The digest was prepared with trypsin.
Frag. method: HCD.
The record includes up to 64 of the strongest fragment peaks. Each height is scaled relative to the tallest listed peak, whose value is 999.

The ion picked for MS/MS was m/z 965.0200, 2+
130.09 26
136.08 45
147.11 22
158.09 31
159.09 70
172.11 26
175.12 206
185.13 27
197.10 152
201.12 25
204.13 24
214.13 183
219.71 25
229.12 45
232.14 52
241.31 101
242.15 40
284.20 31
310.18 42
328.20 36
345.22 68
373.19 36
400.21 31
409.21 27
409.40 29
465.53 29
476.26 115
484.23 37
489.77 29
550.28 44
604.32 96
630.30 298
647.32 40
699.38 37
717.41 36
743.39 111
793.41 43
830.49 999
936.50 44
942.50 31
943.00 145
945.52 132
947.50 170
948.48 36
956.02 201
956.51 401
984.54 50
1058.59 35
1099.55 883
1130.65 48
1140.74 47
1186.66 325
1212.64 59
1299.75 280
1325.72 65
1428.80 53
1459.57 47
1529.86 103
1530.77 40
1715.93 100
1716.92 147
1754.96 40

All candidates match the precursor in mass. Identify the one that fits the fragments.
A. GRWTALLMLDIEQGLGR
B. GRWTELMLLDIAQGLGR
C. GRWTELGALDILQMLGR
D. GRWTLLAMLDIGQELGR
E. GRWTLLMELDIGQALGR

C, that is, GRWTELGALDILQMLGR.

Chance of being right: 99%
Explained peaks:
175.12,y1
232.14,y2
345.22,y3
476.26,y4
604.32,y5
717.41,y6
830.49,y7
945.52,y8
1058.59,y9
1186.66,y11
1299.75,y12
1428.80,y13
1715.93,y15
936.50,y16++
214.13,b2
400.21,b3
630.30,b5
743.39,b6
984.54,b9
1099.55,b10
550.28,b10++
1212.64,b11
1325.72,b12
158.09,y1-NH3
328.20,y3-NH3
197.10,b2-NH3
484.23,b4-NH3
956.02,parent-H2O++
956.51,parent-NH3++
185.13,internal-AL
201.12,internal-LD-CO
229.12,internal-LD
242.15,internal-LQ
373.19,internal-LQM
159.09,imm. W